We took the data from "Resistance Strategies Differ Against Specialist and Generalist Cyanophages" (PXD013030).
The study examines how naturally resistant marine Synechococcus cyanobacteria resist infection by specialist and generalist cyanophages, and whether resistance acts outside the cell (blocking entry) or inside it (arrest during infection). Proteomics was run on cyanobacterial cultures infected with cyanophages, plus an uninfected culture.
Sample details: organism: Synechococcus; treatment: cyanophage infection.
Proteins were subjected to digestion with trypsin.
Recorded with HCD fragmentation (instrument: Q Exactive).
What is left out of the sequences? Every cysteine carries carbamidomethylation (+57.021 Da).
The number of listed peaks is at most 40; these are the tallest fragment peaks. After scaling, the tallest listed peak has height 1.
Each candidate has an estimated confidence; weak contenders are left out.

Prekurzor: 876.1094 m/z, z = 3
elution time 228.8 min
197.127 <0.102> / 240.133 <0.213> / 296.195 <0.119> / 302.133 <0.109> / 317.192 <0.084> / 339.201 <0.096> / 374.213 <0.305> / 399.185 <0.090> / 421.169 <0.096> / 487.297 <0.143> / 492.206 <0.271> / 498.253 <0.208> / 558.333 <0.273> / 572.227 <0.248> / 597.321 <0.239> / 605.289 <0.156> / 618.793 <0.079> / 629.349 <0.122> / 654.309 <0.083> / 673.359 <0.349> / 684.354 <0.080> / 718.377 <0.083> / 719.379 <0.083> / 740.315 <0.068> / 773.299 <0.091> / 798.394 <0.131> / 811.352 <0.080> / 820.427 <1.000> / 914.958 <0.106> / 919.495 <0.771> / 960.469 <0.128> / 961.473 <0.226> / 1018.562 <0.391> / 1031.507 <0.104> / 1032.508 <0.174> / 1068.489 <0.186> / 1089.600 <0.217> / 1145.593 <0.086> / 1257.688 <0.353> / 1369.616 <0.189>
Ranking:
* SDVPVVSNPSSNADPAAVVFDAIGAAR: 0.99
Mods: none
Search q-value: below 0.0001
Precursor neutral mass: 2625.306 Da
Stretches of unproven order: S1-V3, P9-D14, P15-A16, A25-R27
Ion assignments:
197.127 <0.102> internal-VP / 240.133 <0.213> internal-PAA / 296.195 <0.119> internal-VPV / 302.133 <0.109> b3+ / 317.192 <0.084> y3+ / 339.201 <0.096> internal-PAAV / 374.213 <0.305> y4+ / 399.185 <0.090> b4+ / 421.169 <0.096> none / 487.297 <0.143> y5+ / 492.206 <0.271> none / 498.253 <0.208> b5+ / 558.333 <0.273> y6+ / 572.227 <0.248> internal-PSSNAD / 597.321 <0.239> b6+ / 605.289 <0.156> none / 618.793 <0.079> none / 629.349 <0.122> y13++ / 654.309 <0.083> none / 673.359 <0.349> y7+ / 684.354 <0.080> b7+ / 718.377 <0.083> none / 719.379 <0.083> none / 740.315 <0.068> none / 773.299 <0.091> none / 798.394 <0.131> b8+ / 811.352 <0.080> none / 820.427 <1.000> y8+ / 914.958 <0.106> y19++ / 919.495 <0.771> y9+ / 960.469 <0.128> none / 961.473 <0.226> none / 1018.562 <0.391> y10+ / 1031.507 <0.104> none / 1032.508 <0.174> none / 1068.489 <0.186> none / 1089.600 <0.217> y11+ / 1145.593 <0.086> none / 1257.688 <0.353> y13+ / 1369.616 <0.189> b14+